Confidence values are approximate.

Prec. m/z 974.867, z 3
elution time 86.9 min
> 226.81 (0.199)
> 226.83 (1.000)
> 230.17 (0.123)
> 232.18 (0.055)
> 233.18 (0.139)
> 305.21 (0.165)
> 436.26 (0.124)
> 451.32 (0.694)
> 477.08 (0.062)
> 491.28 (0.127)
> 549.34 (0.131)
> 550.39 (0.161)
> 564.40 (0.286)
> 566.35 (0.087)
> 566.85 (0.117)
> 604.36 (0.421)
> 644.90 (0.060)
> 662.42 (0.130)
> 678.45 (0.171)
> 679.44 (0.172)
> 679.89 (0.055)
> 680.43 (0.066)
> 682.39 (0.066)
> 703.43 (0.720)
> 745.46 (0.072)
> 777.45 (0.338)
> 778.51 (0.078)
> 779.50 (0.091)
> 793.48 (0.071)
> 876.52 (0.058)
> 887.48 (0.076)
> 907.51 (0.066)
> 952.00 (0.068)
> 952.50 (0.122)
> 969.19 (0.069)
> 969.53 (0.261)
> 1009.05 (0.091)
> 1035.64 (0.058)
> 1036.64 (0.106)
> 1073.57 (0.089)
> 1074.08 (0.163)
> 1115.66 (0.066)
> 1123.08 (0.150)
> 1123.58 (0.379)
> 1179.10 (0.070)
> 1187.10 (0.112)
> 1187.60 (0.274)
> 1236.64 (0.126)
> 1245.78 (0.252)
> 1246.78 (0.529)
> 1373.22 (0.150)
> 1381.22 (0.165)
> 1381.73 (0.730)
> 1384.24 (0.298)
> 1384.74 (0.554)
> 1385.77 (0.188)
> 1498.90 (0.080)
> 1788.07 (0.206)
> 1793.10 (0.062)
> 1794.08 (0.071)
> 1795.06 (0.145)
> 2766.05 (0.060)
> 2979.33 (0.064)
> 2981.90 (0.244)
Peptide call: [+304.2071]-MLIDVVRPETWEELNDQVK[+304.2071]
Probability correct: 99%
Runners-up: none
Intensity explained: 33% | Bond coverage: 13 of 18 | Protein: Uncharacterized protein (Bd3066, Q6MIT2) | Location: 1-19 | Precursor neutral mass: 2921.579 Da | Order not fixed by the main ion series: V6-R7, P8-E12
Annotation: intact tag (305.21), b1 (436.26), y1 (451.32), b2 (549.34), y2 (550.39), b7(2+) (566.35), b7(2+) M+1 (566.85), b3 (662.42), y3 (678.45), b4 (777.45), y4 (793.48), b5 (876.52), b12(2+) (887.48), y5 (907.51), b13(2+) (952.00), b13(2+) M+1 (952.50), p-17(3+) (969.19), y15(2+) (1073.57), y15(2+) M+1 (1074.08), b16(2+) (1123.08), b16(2+) M+1 (1123.58), y17-17(2+) (1179.10), b17(2+) (1187.10), b17(2+) M+1 (1187.60), b18(2+) (1236.64)

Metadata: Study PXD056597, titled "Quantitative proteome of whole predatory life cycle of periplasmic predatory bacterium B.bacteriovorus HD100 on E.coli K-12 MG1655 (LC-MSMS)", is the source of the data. Material from Bdellovibrio bacteriovorus HD100 was analysed. Sample details: strain: HD100 and K-12 MG1655; material: cell pellet; genotype: wild type; medium: Ca/HEPES buffer. The protease here was trypsin. The data come from Orbitrap Fusion Lumos.